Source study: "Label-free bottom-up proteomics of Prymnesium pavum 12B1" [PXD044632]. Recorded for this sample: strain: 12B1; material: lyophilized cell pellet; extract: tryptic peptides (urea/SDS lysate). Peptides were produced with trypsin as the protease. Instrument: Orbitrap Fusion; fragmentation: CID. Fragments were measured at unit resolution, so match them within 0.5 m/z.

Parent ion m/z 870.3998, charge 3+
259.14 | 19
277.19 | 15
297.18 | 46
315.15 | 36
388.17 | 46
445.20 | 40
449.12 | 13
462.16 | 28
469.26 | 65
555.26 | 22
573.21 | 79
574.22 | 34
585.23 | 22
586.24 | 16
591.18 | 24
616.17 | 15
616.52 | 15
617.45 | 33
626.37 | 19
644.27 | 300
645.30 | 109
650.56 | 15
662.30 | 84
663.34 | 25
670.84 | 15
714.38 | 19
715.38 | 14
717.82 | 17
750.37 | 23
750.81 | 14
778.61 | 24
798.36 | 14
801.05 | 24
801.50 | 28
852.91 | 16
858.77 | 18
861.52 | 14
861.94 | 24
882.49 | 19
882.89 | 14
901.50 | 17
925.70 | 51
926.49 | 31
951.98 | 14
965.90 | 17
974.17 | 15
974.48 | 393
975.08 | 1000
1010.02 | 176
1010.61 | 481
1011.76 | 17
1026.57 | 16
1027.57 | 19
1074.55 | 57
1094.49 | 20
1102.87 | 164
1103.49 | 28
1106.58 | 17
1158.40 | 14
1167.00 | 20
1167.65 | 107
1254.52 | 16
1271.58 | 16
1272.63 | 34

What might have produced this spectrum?
  EFEGQAPSYTSLNHFGSGDIPMPK (99%)

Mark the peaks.
388.17: b3-H2O
445.20: b4-H2O
573.21: b5-H2O
585.23: y5
591.18: b5
644.27: b6-H2O or y18-H2O^3
662.30: b6
663.34: b6 isotope
750.37: y14^2
778.61: y22^3
801.05: y15^2
974.48: y18^2
1010.02: y19^2
1102.87: y21^2
1167.00: y22^2